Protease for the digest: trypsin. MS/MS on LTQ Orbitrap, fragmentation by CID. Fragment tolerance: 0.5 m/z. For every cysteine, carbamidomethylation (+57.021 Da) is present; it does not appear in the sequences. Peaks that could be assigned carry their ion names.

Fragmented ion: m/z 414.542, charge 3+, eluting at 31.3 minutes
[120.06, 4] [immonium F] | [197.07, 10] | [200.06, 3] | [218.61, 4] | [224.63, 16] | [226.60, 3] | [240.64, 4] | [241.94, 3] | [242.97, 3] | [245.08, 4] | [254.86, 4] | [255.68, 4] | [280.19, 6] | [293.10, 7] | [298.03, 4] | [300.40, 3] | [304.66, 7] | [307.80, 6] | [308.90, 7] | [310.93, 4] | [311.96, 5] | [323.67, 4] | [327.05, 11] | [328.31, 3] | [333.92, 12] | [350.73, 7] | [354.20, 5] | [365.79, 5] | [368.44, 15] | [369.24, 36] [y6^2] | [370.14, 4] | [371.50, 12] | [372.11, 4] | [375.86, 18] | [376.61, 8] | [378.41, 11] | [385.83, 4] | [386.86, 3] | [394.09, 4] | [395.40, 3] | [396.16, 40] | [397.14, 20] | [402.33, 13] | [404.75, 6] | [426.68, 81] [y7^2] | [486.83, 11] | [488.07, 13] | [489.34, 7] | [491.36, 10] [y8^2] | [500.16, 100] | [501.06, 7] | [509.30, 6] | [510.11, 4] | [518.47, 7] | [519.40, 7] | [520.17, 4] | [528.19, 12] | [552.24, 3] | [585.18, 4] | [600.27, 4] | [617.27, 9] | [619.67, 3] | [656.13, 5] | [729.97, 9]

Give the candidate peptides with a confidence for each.
LFEDLNYEAK
Confidence: 85%
Close rivals: something else (15%)

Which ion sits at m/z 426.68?
m/z 426.68: y7^2, the last 7 residues (DLNYEAK), charge 2+.

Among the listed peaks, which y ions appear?
y6, y7 and y8.

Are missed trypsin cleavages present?
None were missed.